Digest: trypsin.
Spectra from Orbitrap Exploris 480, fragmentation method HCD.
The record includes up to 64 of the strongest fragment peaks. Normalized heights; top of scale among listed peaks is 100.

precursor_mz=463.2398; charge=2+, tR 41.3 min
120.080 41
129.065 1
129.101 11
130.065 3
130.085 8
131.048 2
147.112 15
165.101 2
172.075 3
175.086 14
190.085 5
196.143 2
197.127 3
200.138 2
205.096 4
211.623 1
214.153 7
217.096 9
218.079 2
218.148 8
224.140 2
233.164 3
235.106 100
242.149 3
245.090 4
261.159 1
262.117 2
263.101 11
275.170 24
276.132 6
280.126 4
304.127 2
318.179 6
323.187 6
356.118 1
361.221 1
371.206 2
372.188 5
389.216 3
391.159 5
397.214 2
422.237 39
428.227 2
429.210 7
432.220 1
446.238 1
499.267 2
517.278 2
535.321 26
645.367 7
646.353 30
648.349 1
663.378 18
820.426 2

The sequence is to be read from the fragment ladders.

The 2+ precursor at m/z 463.2398 corresponds to a neutral mass of 924.465 Da.

y-ion ladder, read starting at the C-terminus, from H2O plus a proton (19.018):
y1 147.112: +128.094 = K
y2 218.148: +71.036 = A
y3 275.170: +57.022 = G
y4 422.237: +147.067 = F
y5 535.321: +113.084 = L/I
y6 663.378: +128.057 = Q
From the final y ion to the whole peptide (MH+): 262.09 = a gap consistent with D + F, or M + M

b series, read from the N-terminus, beginning at a proton (1.007):
b2 263.101: +262.094 = a gap consistent with D + F, or M + M
b3 391.159: +128.058 = Q

Sequence with mass gaps: [262.094 Da]QLFGAK. Leu and Ile weigh the same, so both are written L.

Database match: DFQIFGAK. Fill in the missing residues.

262.094 = DF (calculated 262.095)
Its calculated mass is 924.471 Da, and the precursor gives 924.465.

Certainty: confident, 99%
Fragment ions:
y1 +K 147.112
y2 +A 218.148
y3 +G 275.170
y4 +F 422.237
y4^2+ 211.623
y5 +I 535.321
y6 +Q 663.378
b2 +DF 263.101
b3 +Q 391.159
y1-H2O 129.101
y1-NH3 130.085
y2-H2O 200.138
y6-NH3 646.353
y7-NH3^2+ 397.214
b2-H2O 245.090
a2 235.106
int GA 129.065
int FG 205.096
int QI-CO 214.153
int IF-CO 233.164
int QI 242.149
int IF 261.159
int FQ 276.132
int IFG 318.179
int FQI 389.216
int QIFG 446.238
Imm-F 120.080